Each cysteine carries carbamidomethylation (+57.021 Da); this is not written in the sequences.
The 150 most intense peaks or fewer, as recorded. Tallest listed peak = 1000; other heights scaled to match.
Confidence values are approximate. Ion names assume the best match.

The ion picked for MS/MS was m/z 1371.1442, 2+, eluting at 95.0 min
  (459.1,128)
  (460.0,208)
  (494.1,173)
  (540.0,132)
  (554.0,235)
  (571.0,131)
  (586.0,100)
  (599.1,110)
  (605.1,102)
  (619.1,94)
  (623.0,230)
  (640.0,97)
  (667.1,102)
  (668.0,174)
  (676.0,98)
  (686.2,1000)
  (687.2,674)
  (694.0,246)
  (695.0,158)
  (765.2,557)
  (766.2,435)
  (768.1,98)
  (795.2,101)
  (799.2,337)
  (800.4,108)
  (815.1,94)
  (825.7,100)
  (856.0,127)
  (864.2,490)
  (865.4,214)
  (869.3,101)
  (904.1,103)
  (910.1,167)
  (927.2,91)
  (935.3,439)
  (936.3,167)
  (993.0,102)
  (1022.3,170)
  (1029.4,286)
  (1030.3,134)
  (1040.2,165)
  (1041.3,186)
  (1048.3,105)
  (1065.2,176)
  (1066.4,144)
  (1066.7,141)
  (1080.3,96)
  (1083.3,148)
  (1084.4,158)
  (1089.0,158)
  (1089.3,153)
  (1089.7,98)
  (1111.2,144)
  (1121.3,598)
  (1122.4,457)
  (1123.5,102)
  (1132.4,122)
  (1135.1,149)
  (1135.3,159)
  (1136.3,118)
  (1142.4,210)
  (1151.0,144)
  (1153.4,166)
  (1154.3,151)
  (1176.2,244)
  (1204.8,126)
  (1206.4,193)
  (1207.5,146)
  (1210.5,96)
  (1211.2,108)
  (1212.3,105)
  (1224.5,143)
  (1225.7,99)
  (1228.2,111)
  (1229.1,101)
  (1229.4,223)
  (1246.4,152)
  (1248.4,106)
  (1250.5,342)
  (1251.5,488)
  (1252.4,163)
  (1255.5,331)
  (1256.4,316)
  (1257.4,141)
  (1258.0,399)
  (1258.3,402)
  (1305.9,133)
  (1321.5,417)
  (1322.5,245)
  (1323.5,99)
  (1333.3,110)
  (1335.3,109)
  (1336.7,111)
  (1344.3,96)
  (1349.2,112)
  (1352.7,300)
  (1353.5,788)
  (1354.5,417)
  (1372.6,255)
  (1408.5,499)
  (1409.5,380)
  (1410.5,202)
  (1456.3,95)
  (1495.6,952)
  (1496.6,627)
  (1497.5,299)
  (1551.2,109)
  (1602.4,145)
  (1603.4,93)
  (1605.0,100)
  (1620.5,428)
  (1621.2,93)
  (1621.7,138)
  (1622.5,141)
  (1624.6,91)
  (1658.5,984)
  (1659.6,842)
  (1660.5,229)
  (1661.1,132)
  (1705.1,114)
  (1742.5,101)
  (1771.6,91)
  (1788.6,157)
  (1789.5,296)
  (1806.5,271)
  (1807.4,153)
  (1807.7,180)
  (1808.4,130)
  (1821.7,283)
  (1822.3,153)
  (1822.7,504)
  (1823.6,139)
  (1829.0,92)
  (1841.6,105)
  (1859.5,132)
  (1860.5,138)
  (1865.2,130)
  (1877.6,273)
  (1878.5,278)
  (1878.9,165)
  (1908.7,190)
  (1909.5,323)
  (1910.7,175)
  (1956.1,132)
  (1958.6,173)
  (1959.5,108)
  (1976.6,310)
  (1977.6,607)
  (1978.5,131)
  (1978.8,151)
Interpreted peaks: 460.0 [b(5)-H2O], 494.1 [y(4)], 623.0 [y(5)], 694.0 [y(6)], 765.2 [y(7)], 815.1 [b(9)-H2O], 864.2 [y(8)], 935.3 [y(9)], 936.3 [y(9)+i], 1065.2 [b(11)-H2O], 1066.4 [b(11)-H2O+i], 1083.3 [b(11)], 1089.0 [y(20)^2], 1121.3 [y(10)], 1122.4 [y(10)+i], 1132.4 [y(21)^2], 1229.4 [b(12)-NH3], 1246.4 [b(12)], 1250.5 [y(11)], 1321.5 [y(12)], 1322.5 [y(12)+i], 1333.3 [b(13)], 1408.5 [y(13)], 1409.5 [y(13)+i], 1495.6 [y(14)], 1496.6 [y(14)+i], 1620.5 [b(16)], 1658.5 [y(15)], 1659.6 [y(15)+i], 1806.5 [b(17)], 1807.4 [b(17)+i], 1821.7 [y(16)], 1877.6 [b(18)], 1878.5 [b(18)+i], 1908.7 [y(17)], 1976.6 [b(19)]
Potential peptides:
* AGVYSSGPNSYYSSAEWAVAAEYAIK [very strong]
Modifications: none | Molecular formula: C125H177N29O41 | Theoretical neutral mass: 2740.2657 Da | Precursor mass error: +3.0 ppm | Cleavages seen: 16 of 25 | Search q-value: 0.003 | Neutral mass: 2740.274 Da

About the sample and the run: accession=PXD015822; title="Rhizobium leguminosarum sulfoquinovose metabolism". This one is from Rhizobium cf. leguminosarum. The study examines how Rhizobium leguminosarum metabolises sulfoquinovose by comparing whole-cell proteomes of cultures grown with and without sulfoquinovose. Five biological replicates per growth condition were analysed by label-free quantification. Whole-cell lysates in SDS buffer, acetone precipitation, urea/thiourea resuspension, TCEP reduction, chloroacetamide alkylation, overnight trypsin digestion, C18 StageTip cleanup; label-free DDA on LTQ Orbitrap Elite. The protease used was trypsin. The fragmentation method was CID, and the measurements were made on LTQ Orbitrap Elite. Fragments were measured at unit resolution, so match them within 0.5 m/z.